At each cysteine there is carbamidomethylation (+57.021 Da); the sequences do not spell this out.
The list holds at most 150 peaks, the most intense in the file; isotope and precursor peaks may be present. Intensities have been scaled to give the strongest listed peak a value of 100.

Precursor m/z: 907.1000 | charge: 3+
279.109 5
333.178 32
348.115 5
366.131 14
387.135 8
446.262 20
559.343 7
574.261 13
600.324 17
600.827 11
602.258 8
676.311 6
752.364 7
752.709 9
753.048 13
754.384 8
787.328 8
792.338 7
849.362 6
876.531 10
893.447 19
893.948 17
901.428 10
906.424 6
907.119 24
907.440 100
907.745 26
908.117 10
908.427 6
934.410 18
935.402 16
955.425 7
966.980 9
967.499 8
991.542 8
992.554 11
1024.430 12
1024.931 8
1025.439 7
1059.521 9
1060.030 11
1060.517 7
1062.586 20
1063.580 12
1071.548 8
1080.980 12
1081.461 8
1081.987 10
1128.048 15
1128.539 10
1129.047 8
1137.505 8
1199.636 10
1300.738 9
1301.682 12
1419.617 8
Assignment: YDSVHGQFPCEVTHADGFLLIGEK [99%]
Bonds covered: 14 of 23; Residues whose order the peaks leave open: Y1-S3, G6-Q7, P9-V12, G17-F18, G22-K24
Annotation:
* 333.178 = y3
* 348.115 = b3-H2O
* 366.131 = b3
* 387.135 = int(PCE)
* 446.262 = y4
* 559.343 = y5
* 574.261 = a5
* 600.324 = y11++
* 600.827 = y11++ M+1
* 602.258 = b5
* 787.328 = b7
* 876.531 = y8
* 893.447 = y16++
* 893.948 = y16++ M+1
* 901.428 = prec-NH3+++
* 934.410 = b8
* 966.980 = y17++
* 991.542 = y9
* 1024.430 = b18++
* 1024.931 = b18++ M+1
* 1025.439 = b18++ M+2
* 1059.521 = y19++
* 1060.030 = y19++ M+1
* 1062.586 = y10
* 1063.580 = y10 M+1
* 1080.980 = b19++
* 1128.048 = y20++
* 1137.505 = b20++
* 1199.636 = y11
* 1419.617 = b12

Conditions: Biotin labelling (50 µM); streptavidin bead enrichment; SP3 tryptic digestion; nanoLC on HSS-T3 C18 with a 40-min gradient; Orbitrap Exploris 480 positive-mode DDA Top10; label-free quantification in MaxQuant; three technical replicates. The sample: organism: Plasmodium falciparum; strain: NF54; extract: streptavidin pull-down of biotinylated proteins; method: nanoLC-MS/MS Orbitrap Exploris 480 DDA positive mode. Digestion enzyme: trypsin. The technique used to fragment the peptides was HCD.